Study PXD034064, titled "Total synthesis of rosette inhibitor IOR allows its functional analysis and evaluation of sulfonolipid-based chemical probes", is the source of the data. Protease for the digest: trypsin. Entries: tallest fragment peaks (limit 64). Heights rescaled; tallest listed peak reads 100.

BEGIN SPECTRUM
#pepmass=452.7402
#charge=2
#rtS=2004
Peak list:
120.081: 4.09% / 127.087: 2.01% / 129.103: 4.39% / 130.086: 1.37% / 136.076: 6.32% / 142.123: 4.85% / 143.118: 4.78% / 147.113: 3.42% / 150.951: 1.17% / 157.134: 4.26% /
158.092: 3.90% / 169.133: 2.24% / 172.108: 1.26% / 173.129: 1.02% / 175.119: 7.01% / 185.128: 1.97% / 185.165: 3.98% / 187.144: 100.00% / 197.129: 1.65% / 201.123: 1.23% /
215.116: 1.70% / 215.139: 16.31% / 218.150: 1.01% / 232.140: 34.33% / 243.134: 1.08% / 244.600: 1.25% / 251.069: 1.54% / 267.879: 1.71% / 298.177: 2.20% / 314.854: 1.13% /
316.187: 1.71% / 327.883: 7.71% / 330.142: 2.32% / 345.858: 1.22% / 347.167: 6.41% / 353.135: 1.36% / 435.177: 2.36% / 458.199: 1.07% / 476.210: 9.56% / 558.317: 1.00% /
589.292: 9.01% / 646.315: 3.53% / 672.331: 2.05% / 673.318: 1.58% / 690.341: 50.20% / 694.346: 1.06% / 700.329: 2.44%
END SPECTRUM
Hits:
#1 TITLEDGR (confidence 99%)
Calculated mass: 903.4662 Da; Backbone bonds with an ion: 6 of 7; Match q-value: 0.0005; Measured neutral mass: 903.466 Da; Order not shown by the fragments: T1-I2
Marked peaks: 158.092 is y1-17 | 175.119 is y1 | 187.144 is a2 | 197.129 is b2-18 | 215.116 is y2-17 | 215.139 is b2 | 232.140 is y2 | 243.134 is internal-LE | 298.177 is b3-18 | 316.187 is b3 | 330.142 is y3-17 | 347.167 is y3 | 458.199 is y4-18 | 476.210 is y4 | 558.317 is b5 | 589.292 is y5 | 672.331 is y6-18 | 673.318 is y6-17 | 690.341 is y6